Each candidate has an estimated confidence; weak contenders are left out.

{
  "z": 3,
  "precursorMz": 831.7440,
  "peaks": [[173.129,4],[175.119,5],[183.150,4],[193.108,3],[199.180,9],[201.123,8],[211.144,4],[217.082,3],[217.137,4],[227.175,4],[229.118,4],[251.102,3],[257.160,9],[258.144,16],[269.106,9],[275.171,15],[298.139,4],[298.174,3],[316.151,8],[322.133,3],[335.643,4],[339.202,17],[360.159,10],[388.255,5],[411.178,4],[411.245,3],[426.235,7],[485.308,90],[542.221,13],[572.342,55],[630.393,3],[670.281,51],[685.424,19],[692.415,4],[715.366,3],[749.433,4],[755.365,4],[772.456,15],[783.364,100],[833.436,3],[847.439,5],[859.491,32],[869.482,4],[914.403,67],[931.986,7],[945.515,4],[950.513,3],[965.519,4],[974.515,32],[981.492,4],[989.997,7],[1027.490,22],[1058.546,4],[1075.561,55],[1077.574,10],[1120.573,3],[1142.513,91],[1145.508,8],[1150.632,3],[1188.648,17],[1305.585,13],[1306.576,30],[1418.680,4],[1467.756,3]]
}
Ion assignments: 275.17 -> y2 +QK, 388.26 -> y3 +L, 485.31 -> y4 +P, 572.34 -> y5 +S, 685.42 -> y6 +I, 772.46 -> y7 +S, 859.49 -> y8 +S, 974.52 -> y9 +D, 1075.56 -> y10 +T, 1188.65 -> y11 +L, 269.11 -> b2 +HM, 411.18 -> b4 +AA, 542.22 -> b5 +M, 670.28 -> b6 +Q, 335.64 -> b6 2+, 783.36 -> b7 +I, 914.40 -> b8 +M, 1027.49 -> b9 +L, 1142.51 -> b10 +D, 1305.59 -> b11 +Y, 257.16 -> y2-H2O, 258.14 -> y2-NH3, 1058.55 -> y10-NH3, 322.13 -> b3-H2O, 755.37 -> a7, 173.13 -> internal SI-CO, 183.15 -> internal PL-CO, 201.12 -> internal SI, 211.14 -> internal PL, 217.08 -> internal TD, 229.12 -> internal LD, 298.17 -> internal ISP, 339.20 -> internal PLQ, 360.16 -> internal MLD, 426.24 -> internal SPLQ
Sequences that fit:
1. HMAAMQIMLDYLTDSSISPLQK (99%)
Precursor error: -0.5 ppm; Cleavages seen: 18 of 21; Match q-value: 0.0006; Protein match: Peptidase M16 C-terminal domain-containing protein (NEMVEDRAFT_v1g246739, A7SQB7); Position in protein: 326-347; Taxon: Nematostella vectensis; Observed mass: 2492.210 Da

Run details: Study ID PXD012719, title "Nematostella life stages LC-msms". The biological source of the sample is Nematostella vectensis. Enzymatic digestion was performed using trypsin. The data come from Q Exactive. The peak lists were processed by MaxQuant, which moves fragments of known charge to their 1+ m/z.